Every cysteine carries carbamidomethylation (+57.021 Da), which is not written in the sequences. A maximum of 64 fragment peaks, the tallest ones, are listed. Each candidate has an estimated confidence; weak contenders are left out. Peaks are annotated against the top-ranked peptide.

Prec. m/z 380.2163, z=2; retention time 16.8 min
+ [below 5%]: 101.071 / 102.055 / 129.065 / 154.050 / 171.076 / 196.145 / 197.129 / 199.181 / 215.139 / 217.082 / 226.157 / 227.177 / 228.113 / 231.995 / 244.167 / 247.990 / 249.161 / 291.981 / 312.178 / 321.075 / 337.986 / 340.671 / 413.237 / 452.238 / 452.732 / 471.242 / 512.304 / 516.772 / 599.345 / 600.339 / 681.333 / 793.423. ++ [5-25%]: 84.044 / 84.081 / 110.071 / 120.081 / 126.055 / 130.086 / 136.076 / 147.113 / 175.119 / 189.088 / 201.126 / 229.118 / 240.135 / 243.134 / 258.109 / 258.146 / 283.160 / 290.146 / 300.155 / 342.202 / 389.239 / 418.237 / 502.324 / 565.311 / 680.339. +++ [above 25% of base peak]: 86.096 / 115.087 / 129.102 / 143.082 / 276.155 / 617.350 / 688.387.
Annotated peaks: 147.113 = y(1); 276.155 = y(2); 389.239 = y(3); 502.324 = y(4); 617.350 = y(5); 688.387 = y(6); 143.082 = b(2); 258.109 = b(3); 129.102 = y(1)-H2O; 130.086 = y(1)-NH3; 258.146 = y(2)-H2O; 599.345 = y(5)-H2O; 115.087 = a(2); 199.181 = LL-CO internal; 215.139 = LE-CO internal; 227.177 = LL internal; 229.118 = DL internal; 243.134 = LE internal; 300.155 = ADL internal; 342.202 = DLL internal; 413.237 = ADLL internal; 471.242 = DLLE internal; 84.044 = immonium E-H2O; 84.081 = immonium K-NH3; 86.096 = immonium L/I; 102.055 = immonium E
Peptide call: AADLLEK
Certainty: 99%
Molecular formula: C33H58N8O12; Calculated monoisotopic mass: 758.4174 Da; Precursor mass error: +0.8 ppm; Share of listed intensity explained: 74%; Bond coverage: 6 of 6; Source protein: Mitogen-activated protein kinase 13 (MAPK13, O15264); Protein positions: 281-287; Species: Homo sapiens

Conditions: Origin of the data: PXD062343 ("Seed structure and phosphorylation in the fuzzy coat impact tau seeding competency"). Derived from Homo sapiens. The proteins were cleaved with trypsin. For these measurements the instrument was Orbitrap Exploris 480 and fragmentation was done by HCD.